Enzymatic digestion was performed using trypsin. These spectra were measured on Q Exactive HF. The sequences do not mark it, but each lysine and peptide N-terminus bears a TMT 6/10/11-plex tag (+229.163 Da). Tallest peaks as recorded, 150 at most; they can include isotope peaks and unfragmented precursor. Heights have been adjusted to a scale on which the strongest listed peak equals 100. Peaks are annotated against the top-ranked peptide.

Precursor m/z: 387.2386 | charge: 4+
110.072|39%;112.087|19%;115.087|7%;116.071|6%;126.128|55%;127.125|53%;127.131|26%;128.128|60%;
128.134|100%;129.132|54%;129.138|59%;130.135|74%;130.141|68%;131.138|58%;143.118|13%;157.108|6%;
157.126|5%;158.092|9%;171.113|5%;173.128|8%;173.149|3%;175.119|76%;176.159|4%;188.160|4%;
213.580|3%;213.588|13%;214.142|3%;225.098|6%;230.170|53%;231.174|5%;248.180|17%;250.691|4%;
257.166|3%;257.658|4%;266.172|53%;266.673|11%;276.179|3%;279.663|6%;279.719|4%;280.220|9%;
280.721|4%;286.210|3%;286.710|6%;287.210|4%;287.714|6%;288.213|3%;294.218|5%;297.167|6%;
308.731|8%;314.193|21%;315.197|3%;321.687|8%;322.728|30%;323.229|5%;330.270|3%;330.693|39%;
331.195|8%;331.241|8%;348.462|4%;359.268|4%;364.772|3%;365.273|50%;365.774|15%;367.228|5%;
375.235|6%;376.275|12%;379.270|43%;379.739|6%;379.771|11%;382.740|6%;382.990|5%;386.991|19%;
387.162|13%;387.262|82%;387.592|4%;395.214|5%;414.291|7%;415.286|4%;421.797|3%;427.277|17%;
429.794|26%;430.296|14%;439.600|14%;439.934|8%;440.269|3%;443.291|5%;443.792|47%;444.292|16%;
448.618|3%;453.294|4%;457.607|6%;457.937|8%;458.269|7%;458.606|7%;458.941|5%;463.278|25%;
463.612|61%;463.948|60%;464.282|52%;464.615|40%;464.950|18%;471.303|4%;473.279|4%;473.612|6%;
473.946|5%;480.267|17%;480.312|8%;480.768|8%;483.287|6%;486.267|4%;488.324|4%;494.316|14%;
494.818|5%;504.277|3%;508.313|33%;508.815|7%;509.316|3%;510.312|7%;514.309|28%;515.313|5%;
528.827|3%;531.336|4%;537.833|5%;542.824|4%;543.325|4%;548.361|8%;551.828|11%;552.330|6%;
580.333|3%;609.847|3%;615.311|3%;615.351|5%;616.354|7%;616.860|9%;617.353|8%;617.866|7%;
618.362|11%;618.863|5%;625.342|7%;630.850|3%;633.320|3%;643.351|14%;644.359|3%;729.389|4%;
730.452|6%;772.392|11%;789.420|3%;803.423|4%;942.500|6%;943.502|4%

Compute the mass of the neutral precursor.
The m/z less the proton mass (1.00728), all multiplied by 4, is 1544.925 Da.

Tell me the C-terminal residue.
Arginine, R.

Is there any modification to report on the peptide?
No modifications to list.

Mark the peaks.
* 175.119 = y1 +R
* 531.336 = y4 +SLR
* 266.172 = y4²⁺
* 330.693 = y5²⁺ +E
* 789.420 = y6 +E
* 395.214 = y6²⁺
* 480.267 = y8²⁺ +GI
* 294.218 = b1²⁺ +K
* 322.728 = b2²⁺ +G
* 379.270 = b3²⁺ +I
* 443.792 = b4²⁺ +E
* 508.313 = b5²⁺ +E
* 551.828 = b6²⁺ +S
* 157.108 = y1-H2O
* 158.092 = y1-NH3
* 314.193 = y2-NH3
* 427.277 = y3-NH3
* 214.142 = y3-NH3²⁺
* 514.309 = y4-NH3
* 257.166 = y4-H2O²⁺
* 257.658 = y4-NH3²⁺
* 643.351 = y5-NH3
* 321.687 = y5-H2O²⁺
* 772.392 = y6-NH3
* 942.500 = y8-NH3
* 542.824 = b6-H2O²⁺
* 382.740 = p-H2O⁴⁺
* 382.990 = p-NH3⁴⁺
* 143.118 = internal GI-CO
* 171.113 = internal GI
* 486.267 = internal ESLR
* 112.087 = R-NH3 immonium
* 230.170 = intact tag
* 126.128 = reporter ion
* 127.125 = reporter ion
* 127.131 = reporter ion
* 128.128 = reporter ion
* 128.134 = reporter ion
* 129.132 = reporter ion
* 129.138 = reporter ion
* 130.135 = reporter ion
* 130.141 = reporter ion
* 131.138 = reporter ion
* 231.174 = intact tag+i
* 266.673 = y4²⁺+i
* 315.197 = y2-NH3+i
* 323.229 = b2²⁺+i
* 331.195 = y5²⁺+i
* 379.771 = b3²⁺+i
* 444.292 = b4²⁺+i
* 480.768 = y8²⁺+i
* 508.815 = b5²⁺+i
* 509.316 = b5²⁺+2i
* 515.313 = y4-NH3+i
* 543.325 = b6-H2O²⁺+i
* 552.330 = b6²⁺+i
* 644.359 = y5-NH3+i
* 943.502 = y8-NH3+i

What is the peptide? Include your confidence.
1. KGIEESLRR (0.99)

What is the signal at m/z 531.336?
m/z 531.336 = y4; the last 4 residues (SLRR), charge 1+.

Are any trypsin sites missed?
Cleavage did not occur after K1 and R8; the total is 2.

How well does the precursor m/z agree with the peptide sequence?
With a calculated m/z of 387.2424, the error comes to -9.8 ppm.